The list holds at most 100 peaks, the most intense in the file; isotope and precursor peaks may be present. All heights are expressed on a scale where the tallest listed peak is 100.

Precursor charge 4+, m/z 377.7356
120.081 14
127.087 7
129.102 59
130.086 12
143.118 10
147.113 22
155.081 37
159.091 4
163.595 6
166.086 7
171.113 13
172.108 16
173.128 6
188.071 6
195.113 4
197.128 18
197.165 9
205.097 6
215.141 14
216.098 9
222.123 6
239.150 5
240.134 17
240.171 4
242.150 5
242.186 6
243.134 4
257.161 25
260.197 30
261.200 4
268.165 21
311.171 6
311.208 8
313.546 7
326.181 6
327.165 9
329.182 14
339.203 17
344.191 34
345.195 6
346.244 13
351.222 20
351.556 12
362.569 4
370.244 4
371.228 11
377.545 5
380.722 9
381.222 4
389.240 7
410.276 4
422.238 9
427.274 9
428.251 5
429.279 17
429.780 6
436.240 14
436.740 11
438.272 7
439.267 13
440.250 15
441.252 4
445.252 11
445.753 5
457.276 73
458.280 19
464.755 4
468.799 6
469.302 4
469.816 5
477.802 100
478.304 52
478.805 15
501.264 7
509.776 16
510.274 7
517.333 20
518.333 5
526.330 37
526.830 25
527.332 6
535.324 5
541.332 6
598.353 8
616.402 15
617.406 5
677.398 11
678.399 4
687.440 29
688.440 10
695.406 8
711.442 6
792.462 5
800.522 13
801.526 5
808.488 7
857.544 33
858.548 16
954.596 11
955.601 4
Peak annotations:
- 147.113: y1+ +K
- 260.197: y2+ +L
- 389.240: y3+ +E
- 517.333: y4+ +K
- 616.402: y5+ +V
- 687.440: y6+ +A
- 800.522: y7+ +L
- 857.544: y8+ +G
- 429.279: y8++
- 954.596: y9+ +P
- 477.802: y9++
- 526.330: y10++ +P
- 351.222: y10+++
- 257.161: b2+ +KQ
- 344.191: b3+ +S
- 457.276: b4+ +L
- 129.102: y1-H2O+
- 130.086: y1-NH3+
- 242.186: y2-H2O+
- 371.228: y3-H2O+
- 468.799: y9-H2O++
- 239.150: b2-H2O+
- 240.134: b2-NH3+
- 120.081: b2-H2O++
- 326.181: b3-H2O+
- 327.165: b3-NH3+
- 163.595: b3-H2O++
- 439.267: b4-H2O+
- 440.250: b4-NH3+
- 127.087: int(PG-CO)
- 143.118: int(GL-CO)
- 155.081: int(PG)
- 171.113: int(GL)
- 195.113: int(PP)
- 216.098: int(QS)
- 242.150: int(GLA)
- 243.134: int(EL)
- 268.165: int(PGL)
- 311.171: int(QSL-H2O)
- 329.182: int(QSL)
- 339.203: int(PGLA)
- 428.251: int(AVKE)
- 438.272: int(PGLAV)
- 535.324: int(PPGLAV)
- 261.200: y2+ isotope
- 345.195: b3+ isotope
- 351.556: y10+++ isotope
- 429.780: y8++ isotope
- 441.252: b4-NH3+ isotope
- 458.280: b4+ isotope
- 469.302: y9-H2O++ isotope
- 478.304: y9++ isotope
- 478.805: y9++ 2nd isotope
- 518.333: y4+ isotope
- 526.830: y10++ isotope
- 527.332: y10++ 2nd isotope
- 617.406: y5+ isotope
- 688.440: y6+ isotope
- 801.526: y7+ isotope
- 858.548: y8+ isotope
- 955.601: y9+ isotope
Proposed peptide: KQSLPPGLAVKELK, confident
Molecular formula: C69H122N18O19
Monoisotopic mass: 1506.9134 Da
Explained intensity: 77%
Bond coverage: 12 of 13
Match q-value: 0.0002
Source protein: Large ribosomal subunit protein eL38 (RPL38, P63173)
Protein positions: 57-70
Organism: Homo sapiens
Measured neutral mass: 1506.913 Da
Residues the ladder does not order: K1-Q2

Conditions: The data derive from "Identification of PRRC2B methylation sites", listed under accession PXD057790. Material from Homo sapiens was analysed. Sample conditions: strain: HEK 293T; extract: chymotrypsin digest. Proteins were digested with chymotrypsin. MS/MS on Q Exactive, fragmentation by HCD.